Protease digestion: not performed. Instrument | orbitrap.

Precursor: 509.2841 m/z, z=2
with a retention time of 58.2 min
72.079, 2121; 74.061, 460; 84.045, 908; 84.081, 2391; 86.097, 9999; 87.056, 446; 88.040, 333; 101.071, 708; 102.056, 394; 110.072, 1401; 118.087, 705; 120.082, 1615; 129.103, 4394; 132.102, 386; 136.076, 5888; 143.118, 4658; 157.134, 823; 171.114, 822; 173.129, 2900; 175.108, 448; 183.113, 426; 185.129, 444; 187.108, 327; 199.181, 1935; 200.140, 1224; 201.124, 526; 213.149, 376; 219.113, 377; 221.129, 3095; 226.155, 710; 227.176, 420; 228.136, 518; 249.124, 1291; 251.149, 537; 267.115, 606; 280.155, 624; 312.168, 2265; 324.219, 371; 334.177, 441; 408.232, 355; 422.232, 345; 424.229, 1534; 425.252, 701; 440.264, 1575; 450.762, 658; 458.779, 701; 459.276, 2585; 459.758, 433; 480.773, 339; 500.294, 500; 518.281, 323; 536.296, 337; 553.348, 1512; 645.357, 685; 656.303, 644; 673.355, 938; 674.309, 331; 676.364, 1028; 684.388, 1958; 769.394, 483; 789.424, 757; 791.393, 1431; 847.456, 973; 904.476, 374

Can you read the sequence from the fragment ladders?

The precursor at m/z 509.2841 with charge 2+ has a neutral mass of 1016.554 Da.

The y-ion series, read from the C-terminus, with a start of 19.018 (water plus a proton):
y1 118.087: +99.069 = V
y2 175.108: +57.021 = G
y3 312.168: +137.060 = H
y4 425.252: +113.084 = L/I
y5 553.348: +128.096 = K
y6 684.388: +131.040 = M
y7 847.456: +163.068 = Y
From the last y ion to the whole peptide (MH+): 170.10 = perhaps A + V, or G + L/I (order unknown)

We read the b series from the N-terminus, starting from a proton (1.007):
b2 171.114: +170.107 = perhaps A + V, or G + L/I (order unknown)
b3 334.177: +163.063 = Y

These steps get as far as [170.107 Da]YMKLHGV, leaving the gaps open. Any L could be I.

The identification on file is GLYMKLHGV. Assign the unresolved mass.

Gap 170.107 -> GL (170.106)
Calculated mass 1016.548 Da; observed 1016.554 Da.

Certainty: 0.99
Peak labels:
- y1, 118.087
- y2, 175.108
- y3, 312.168
- y4, 425.252
- y5, 553.348
- y6, 684.388
- y7, 847.456
- y7^2, 424.229
- y8^2, 480.773
- b2, 171.114
- b3, 334.177
- b7^2, 422.232
- a2, 143.118
- internal LH, 251.149
- imm V, 72.079
- imm K-NH3, 84.081
- imm L/I, 86.097
- imm H, 110.072
- imm Y, 136.076